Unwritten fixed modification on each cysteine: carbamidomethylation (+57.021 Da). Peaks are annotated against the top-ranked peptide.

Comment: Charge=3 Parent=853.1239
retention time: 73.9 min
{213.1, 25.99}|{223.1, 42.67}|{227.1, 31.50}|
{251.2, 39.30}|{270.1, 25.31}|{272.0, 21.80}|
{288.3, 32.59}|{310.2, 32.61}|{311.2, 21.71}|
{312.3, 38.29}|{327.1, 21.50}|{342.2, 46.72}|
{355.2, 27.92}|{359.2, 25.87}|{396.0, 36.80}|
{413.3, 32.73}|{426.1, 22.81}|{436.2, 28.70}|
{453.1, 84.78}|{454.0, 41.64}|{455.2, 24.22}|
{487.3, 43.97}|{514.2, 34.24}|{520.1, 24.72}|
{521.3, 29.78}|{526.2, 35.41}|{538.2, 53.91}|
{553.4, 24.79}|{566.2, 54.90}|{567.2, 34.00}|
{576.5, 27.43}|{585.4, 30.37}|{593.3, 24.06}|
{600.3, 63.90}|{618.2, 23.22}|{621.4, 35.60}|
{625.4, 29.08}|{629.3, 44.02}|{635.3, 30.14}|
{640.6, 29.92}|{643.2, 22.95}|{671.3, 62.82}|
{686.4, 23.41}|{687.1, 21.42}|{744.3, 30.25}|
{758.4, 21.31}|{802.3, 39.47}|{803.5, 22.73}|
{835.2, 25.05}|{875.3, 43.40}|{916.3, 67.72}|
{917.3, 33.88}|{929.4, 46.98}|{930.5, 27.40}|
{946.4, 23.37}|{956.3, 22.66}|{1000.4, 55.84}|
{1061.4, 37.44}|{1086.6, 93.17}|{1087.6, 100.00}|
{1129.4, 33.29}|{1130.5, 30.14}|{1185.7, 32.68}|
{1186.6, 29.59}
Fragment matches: y2 +LR = 288.3; y3 +A = 359.2; y4 +Q = 487.3; y5 +I = 600.3; y6 +A = 671.3; y7 +M = 802.3; y8 +N = 916.3; y10 +GL = 1086.6; y11 +V = 1185.7; y11++ = 593.3; b4 = 355.2; y2-H2O = 270.1; b5-H2O = 436.2; b13-H2O++ = 621.4; y7 M+1 = 803.5; y8 M+1 = 917.3; y11 M+1 = 1186.6
Possible peptides:
  GPSIVLDTACSSALVGLNMAIQALR	0.99
Molecular formula: C109H189N31O35S2
Calculated mass: 2556.3404 Da
Precursor error: +3.7 ppm
Explained intensity: 30%
Bonds covered: 10 of 24
From protein: Polyketide synthase PksL (pksL, Q05470)
Observed mass: 2556.350 Da

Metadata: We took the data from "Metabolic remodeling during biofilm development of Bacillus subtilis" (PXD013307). The sample derives from Bacillus subtilis subsp. subtilis NCIB 3610 = ATCC 6051 = DSM 10. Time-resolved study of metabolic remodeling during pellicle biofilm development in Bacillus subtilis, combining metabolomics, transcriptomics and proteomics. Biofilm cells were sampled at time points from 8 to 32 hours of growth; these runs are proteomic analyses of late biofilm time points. Recorded for this sample: strain: NCIB 3610; material: pellicle biofilm cells; time: 28 h. Cleavage enzyme: trypsin. The spectra were recorded with HCD fragmentation. Fragment masses are of low resolution, good to about 0.5 m/z.